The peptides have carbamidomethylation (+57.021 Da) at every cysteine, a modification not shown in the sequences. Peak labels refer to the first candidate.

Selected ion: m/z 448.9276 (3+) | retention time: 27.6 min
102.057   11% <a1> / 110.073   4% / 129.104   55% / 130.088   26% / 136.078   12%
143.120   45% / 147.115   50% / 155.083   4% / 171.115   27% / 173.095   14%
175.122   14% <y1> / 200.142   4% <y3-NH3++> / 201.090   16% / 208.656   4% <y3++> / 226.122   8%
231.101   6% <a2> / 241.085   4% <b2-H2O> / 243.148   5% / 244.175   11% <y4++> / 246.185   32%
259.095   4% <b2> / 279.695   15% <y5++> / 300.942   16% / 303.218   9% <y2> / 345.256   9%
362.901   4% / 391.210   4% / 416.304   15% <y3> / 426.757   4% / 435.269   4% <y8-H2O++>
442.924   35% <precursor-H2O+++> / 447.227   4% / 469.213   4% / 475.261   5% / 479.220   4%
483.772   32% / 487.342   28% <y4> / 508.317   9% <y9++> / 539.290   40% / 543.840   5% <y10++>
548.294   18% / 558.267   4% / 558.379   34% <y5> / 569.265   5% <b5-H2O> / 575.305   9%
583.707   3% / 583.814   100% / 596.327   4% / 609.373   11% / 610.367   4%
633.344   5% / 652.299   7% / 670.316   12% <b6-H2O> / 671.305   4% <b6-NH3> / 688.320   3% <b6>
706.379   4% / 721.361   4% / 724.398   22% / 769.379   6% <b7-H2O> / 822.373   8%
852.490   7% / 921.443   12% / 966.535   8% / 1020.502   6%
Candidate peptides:
  EEAKETVAALKR, 99%
Modifications: none | Molecular formula: C57H101N17O20 | Calculated mass: 1343.7409 Da | Observed mass: 1343.761 Da | Residues whose order the peaks leave open: K4-T6

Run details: Experimental condition: material: bacterial cells; medium: meat simulation medium; time: exponential growth phase. The protease here was trypsin. Instrument: Q Exactive HF-X; fragmentation: HCD.